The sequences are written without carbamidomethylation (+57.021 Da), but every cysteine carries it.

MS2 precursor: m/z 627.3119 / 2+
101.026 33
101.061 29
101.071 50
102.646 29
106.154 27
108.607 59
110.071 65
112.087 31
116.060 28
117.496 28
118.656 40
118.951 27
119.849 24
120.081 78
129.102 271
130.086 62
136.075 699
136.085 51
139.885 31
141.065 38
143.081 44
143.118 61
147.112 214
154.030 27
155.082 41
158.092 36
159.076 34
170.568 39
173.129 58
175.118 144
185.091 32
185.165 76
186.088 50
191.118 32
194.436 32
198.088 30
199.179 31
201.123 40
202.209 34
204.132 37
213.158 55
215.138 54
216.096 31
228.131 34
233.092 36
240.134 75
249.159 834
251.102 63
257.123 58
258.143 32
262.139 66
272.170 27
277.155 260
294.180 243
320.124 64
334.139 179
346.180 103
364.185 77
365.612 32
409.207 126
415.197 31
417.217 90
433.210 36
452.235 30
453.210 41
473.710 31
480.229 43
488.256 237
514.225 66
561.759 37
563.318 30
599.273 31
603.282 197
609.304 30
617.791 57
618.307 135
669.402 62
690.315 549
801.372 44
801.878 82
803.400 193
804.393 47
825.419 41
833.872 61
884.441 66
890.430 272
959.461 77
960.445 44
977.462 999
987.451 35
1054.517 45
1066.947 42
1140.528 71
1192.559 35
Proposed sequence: LYSSLSDAAGNR
Confidence: 99%
Modified residues: none | Chemical formula: C52H84N16O20 | Monoisotopic mass: 1252.6048 Da | Matched intensity: 58% | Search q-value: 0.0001 | Observed mass: 1252.609 Da
Peaks accounted for: y1 (175.118), y3 (346.180), y4 (417.217), y5 (488.256), y6 (603.282), y7 (690.315), y8 (803.400), y9 (890.430), y10 (977.462), y11 (1140.528), b2 (277.155), b3 (364.185), y1-NH3 (158.092), y10-NH3 (960.445), y10-H2O(2+) (480.229), y11-H2O(2+) (561.759), b4-H2O (433.210), a2 (249.159), precursor-H2O(2+) (618.307), int AA (143.081), int SL-CO (173.129), int SL (201.123), int YS-H2O (233.092), int YS (251.102), immonium R-NH3 (112.087), immonium Y (136.075)

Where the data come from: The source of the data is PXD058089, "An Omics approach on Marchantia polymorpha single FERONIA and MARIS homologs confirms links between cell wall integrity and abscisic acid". Sample source (organism): Marchantia polymorpha. Conditions of this sample: run type: fraction series; material: thallus with rhizoids; pooled conditions: Tak-1, Tak-2, Mpfer-1, Mpmri-1; extract: strong cation exchange fractionation; fraction: SCX fraction 7. Proteolysis was carried out with trypsin. Which instrument and fragmentation? Q Exactive Plus and HCD.